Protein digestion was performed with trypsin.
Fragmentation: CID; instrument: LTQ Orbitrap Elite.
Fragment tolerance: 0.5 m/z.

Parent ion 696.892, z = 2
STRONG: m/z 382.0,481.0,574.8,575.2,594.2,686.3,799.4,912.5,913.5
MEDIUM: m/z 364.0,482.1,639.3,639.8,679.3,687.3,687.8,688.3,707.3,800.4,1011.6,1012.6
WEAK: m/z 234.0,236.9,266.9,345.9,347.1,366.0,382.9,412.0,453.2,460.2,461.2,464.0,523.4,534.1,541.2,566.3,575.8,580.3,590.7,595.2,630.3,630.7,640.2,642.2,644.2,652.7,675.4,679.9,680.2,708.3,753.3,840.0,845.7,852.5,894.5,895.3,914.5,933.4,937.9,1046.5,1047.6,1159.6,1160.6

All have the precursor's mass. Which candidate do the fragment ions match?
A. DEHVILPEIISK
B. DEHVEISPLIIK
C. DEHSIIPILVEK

DEHVILPEIISK, listed as A.

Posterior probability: 0.99
Marked peaks:
y2: 234.0
y3: 347.1
b3-H2O: 364.0
b3: 382.0
b3 M+1: 382.9
a4: 453.2
y4: 460.2
y4 M+1: 461.2
b4: 481.0
b4 M+1: 482.1
a5: 566.3
y10²⁺: 574.8
b5: 594.2
b5 M+1: 595.2
y11²⁺: 639.3
a6: 679.3
y6: 686.3
y6 M+1: 687.3
precursor-H2O²⁺: 687.8
b6: 707.3
b6 M+1: 708.3
y7: 799.4
y7 M+1: 800.4
y8-H2O: 894.5
y8: 912.5
y8 M+1: 913.5
b8: 933.4
y9: 1011.6
y9 M+1: 1012.6
b9: 1046.5
b9 M+1: 1047.6
b10: 1159.6
b10 M+1: 1160.6